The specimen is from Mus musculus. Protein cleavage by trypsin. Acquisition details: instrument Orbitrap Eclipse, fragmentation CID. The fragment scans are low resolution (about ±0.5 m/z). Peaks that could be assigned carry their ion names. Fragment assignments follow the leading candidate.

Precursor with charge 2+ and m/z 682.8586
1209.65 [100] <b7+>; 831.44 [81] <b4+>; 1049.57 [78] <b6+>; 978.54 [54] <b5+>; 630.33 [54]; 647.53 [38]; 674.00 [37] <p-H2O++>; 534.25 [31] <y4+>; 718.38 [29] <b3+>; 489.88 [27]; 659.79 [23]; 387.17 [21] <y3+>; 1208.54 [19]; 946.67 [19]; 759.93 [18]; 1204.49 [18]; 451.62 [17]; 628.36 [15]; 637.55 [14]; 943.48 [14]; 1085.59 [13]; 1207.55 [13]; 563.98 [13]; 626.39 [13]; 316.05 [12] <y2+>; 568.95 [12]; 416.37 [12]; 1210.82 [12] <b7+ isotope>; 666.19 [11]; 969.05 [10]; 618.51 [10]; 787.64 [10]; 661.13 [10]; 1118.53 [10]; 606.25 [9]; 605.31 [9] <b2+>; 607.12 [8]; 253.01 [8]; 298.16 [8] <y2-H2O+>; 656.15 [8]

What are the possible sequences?
[TMTpro]-NWLLFAC[Carbamidomethyl]H [confident]

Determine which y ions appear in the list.
y2, y3 and y4.